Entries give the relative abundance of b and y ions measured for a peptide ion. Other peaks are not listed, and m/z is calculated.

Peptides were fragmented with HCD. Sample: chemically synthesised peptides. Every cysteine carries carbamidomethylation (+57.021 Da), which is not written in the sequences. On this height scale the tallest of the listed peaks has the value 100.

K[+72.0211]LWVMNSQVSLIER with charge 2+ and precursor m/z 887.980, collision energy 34
<pre>
175.1190: 100 <y(1)>
304.1616: 56 <y(2)>
314.2074: 13 <b(2)>
417.2456: 71 <y(3)>
500.2867: 13 <b(3)>
530.3297: 23 <y(4)>
617.3617: 25 <y(5)>
931.4706: 48 <b(7)>
</pre>

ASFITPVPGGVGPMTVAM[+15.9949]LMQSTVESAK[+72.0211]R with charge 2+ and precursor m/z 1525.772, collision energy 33
<pre>
175.1190: 52 <y(1)>
306.1448: 19 <b(3)>
533.3042: 16 <y(4)>
662.3468: 38 <y(5)>
761.4152: 25 <y(6)>
1077.5535: 22 <y(9)>
1168.0764: 100 <y(22)^2>
1468.7134: 25 <y(12)>
1539.7505: 34 <y(13)>
</pre>

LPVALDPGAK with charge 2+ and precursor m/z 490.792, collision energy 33
<pre>
147.1128: 6 <y(1)>
211.1441: 12 <b(2)>
218.1499: 4 <y(2)>
244.1292: 2 <y(5)^2>
275.1714: 4 <y(3)>
310.2125: 3 <b(3)>
372.2242: 100 <y(4)>
381.2496: 6 <b(4)>
434.2504: 13 <y(9)^2>
487.2511: 4 <y(5)>
600.3351: 7 <y(6)>
609.3607: 4 <b(6)>
671.3723: 34 <y(7)>
770.4407: 22 <y(8)>
867.4935: 7 <y(9)>
</pre>

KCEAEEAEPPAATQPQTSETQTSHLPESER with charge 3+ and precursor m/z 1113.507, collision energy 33
<pre>
175.1190: 33 <y(1)>
617.2889: 100 <y(5)>
747.2978: 20 <b(6)>
818.3349: 29 <b(7)>
913.9294: 46 <y(16)^2>
947.3775: 79 <b(8)>
954.4639: 30 <y(8)>
1055.5116: 20 <y(9)>
1148.0460: 21 <y(21)^2>
1196.5724: 99 <y(22)^2>
1284.6179: 21 <y(11)>
1500.6925: 17 <y(13)>
1512.6635: 22 <b(14)>
1826.8516: 46 <y(16)>
</pre>

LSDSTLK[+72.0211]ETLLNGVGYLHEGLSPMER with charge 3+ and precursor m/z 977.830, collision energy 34
<pre>
175.1190: 38 <y(1)>
201.1234: 19 <b(2)>
304.1616: 10 <y(2)>
316.1503: 28 <b(3)>
403.1823: 8 <b(4)>
504.2300: 21 <b(5)>
528.2505: 24 <y(9)^2>
532.2548: 43 <y(4)>
584.7926: 5 <y(10)^2>
617.3141: 7 <b(6)>
619.2868: 46 <y(5)>
666.3243: 3 <y(11)^2>
694.8350: 17 <y(12)^2>
732.3709: 11 <y(6)>
772.8799: 20 <y(14)^2>
789.3923: 84 <y(7)>
817.4302: 7 <b(7)>
829.9014: 28 <y(15)^2>
886.4434: 19 <y(16)^2>
918.4349: 71 <y(8)>
942.9855: 8 <y(17)^2>
993.5093: 20 <y(18)^2>
1055.4939: 94 <y(9)>
1058.0306: 19 <y(19)^2>
1158.0886: 13 <y(20)^2>
1168.5779: 54 <y(10)>
1214.6306: 4 <y(21)^2>
1331.6412: 16 <y(11)>
1388.6627: 100 <y(12)>
1487.7311: 12 <y(13)>
1544.7526: 35 <y(14)>
1658.7955: 38 <y(15)>
1771.8796: 13 <y(16)>
1986.0114: 4 <y(18)>
</pre>

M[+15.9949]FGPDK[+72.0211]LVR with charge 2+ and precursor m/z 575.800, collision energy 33
<pre>
175.1190: 43 <y(1)>
274.1874: 11 <y(2)>
295.1111: 22 <b(2)>
352.1326: 10 <b(3)>
387.2714: 13 <y(3)>
400.2372: 12 <y(6)^2>
428.7480: 5 <y(7)^2>
587.3875: 19 <y(4)>
702.4145: 10 <y(5)>
799.4672: 54 <y(6)>
856.4887: 100 <y(7)>
976.4808: 4 <b(8)>
1003.5571: 19 <y(8)>
</pre>

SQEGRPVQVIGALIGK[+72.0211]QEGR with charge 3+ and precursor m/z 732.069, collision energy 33
<pre>
175.1190: 44 <y(1)>
181.0951: 22 <y(3)^2>
216.0979: 34 <b(2)>
232.1404: 20 <y(2)>
441.7250: 15 <b(8)^2>
489.2416: 15 <y(4)>
491.2592: 64 <b(9)^2>
689.3577: 19 <y(5)>
746.3792: 100 <y(6)>
859.4632: 63 <y(7)>
882.4428: 27 <b(8)>
981.5112: 32 <b(9)>
982.0340: 21 <b(18)^2>
1043.5844: 13 <y(9)>
1100.6058: 39 <y(10)>
1222.6538: 13 <b(12)>
</pre>

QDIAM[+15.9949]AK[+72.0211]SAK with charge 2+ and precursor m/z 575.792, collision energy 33
<pre>
147.1128: 100 <y(1)>
218.1499: 19 <y(2)>
244.0928: 28 <b(2)>
305.1819: 17 <y(3)>
357.1768: 12 <b(3)>
397.7075: 6 <y(7)^2>
428.2140: 7 <b(4)>
505.2980: 13 <y(4)>
723.3705: 25 <y(6)>
794.4077: 37 <y(7)>
907.4918: 12 <y(8)>
</pre>

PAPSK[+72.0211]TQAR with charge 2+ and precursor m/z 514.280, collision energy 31
<pre>
169.0972: 36 <b(2)>
175.1190: 8 <y(1)>
246.1561: 3 <y(2)>
266.1499: 1 <b(3)>
338.1928: 1 <y(5)^2>
353.1819: 1 <b(4)>
374.2146: 3 <y(3)>
381.7089: 3 <y(6)^2>
391.7058: 1 <b(7)^2>
430.2352: 100 <y(7)^2>
465.7538: 10 <y(8)^2>
475.2623: 14 <y(4)>
553.2980: 1 <b(5)>
654.3457: 1 <b(6)>
675.3784: 10 <y(5)>
762.4105: 22 <y(6)>
782.4043: 1 <b(7)>
853.4414: 1 <b(8)>
859.4632: 65 <y(7)>
930.5003: 10 <y(8)>
</pre>

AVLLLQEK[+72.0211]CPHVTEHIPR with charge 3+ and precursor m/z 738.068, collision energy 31
<pre>
171.1128: 96 <b(2)>
175.1190: 100 <y(1)>
272.1717: 47 <y(2)>
284.1969: 78 <b(3)>
326.1823: 2 <y(5)^2>
385.2558: 1 <y(3)>
397.2809: 24 <b(4)>
426.2403: 1 <y(7)^2>
494.7698: 9 <y(8)^2>
510.3650: 2 <b(5)>
522.3147: 9 <y(4)>
543.2961: 15 <y(9)^2>
651.3573: 10 <y(5)>
681.3659: 7 <b(11)^2>
752.4050: 15 <y(6)>
787.8908: 10 <y(12)^2>
851.4734: 10 <y(7)>
988.5323: 1 <y(8)>
1085.5851: 18 <y(9)>
1445.7318: 1 <y(11)>
</pre>

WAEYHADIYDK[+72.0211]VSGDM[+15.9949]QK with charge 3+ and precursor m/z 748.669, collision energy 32
<pre>
147.1128: 13 <y(1)>
258.1237: 5 <b(2)>
269.1205: 1 <y(4)^2>
275.1714: 7 <y(2)>
341.1472: 1 <y(6)^2>
422.2068: 14 <y(3)>
537.2337: 2 <y(4)>
548.2530: 1 <y(9)^2>
594.2552: 19 <y(5)>
681.2872: 100 <y(6)>
732.8251: 8 <b(11)^2>
743.8401: 3 <y(12)^2>
758.3256: 2 <b(6)>
780.3557: 14 <y(7)>
782.3594: 4 <b(12)^2>
873.3526: 3 <b(7)>
929.4198: 1 <y(15)^2>
986.4366: 21 <b(8)>
1049.4465: 1 <b(17)^2>
1095.4987: 6 <y(9)>
1149.5000: 4 <b(9)>
1264.5270: 21 <b(10)>
1464.6431: 8 <b(11)>
</pre>

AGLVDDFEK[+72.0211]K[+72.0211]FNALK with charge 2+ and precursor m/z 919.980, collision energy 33
<pre>
129.0659: 4 <b(2)>
147.1128: 21 <y(1)>
242.1499: 100 <b(3)>
260.1969: 15 <y(2)>
331.2340: 17 <y(3)>
341.2183: 9 <b(4)>
445.2769: 33 <y(4)>
456.2453: 6 <b(5)>
571.2722: 3 <b(6)>
592.3453: 43 <y(5)>
792.4614: 38 <y(6)>
847.3832: 2 <b(8)>
992.5775: 36 <y(7)>
1121.6201: 31 <y(8)>
1247.6154: 2 <b(10)>
1268.6885: 25 <y(9)>
1383.7155: 24 <y(10)>
1498.7424: 57 <y(11)>
1579.7639: 2 <b(13)>
1597.8108: 8 <y(12)>
</pre>

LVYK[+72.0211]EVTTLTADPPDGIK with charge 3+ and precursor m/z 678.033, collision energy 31
<pre>
147.1128: 15 <y(1)>
213.1598: 10 <b(2)>
313.6790: 7 <y(6)^2>
317.2183: 7 <y(3)>
376.2231: 3 <b(3)>
432.2453: 4 <y(4)>
453.2526: 4 <b(7)^2>
529.2980: 9 <y(5)>
576.3392: 1 <b(4)>
626.3508: 100 <y(6)>
705.3818: 9 <b(5)>
741.3777: 11 <y(7)>
800.9271: 1 <b(14)^2>
804.4502: 7 <b(6)>
812.4149: 9 <y(8)>
858.4406: 1 <b(15)^2>
905.4979: 5 <b(7)>
913.4625: 10 <y(9)>
943.4933: 1 <b(17)^2>
1006.5455: 1 <b(8)>
1026.5466: 4 <y(10)>
</pre>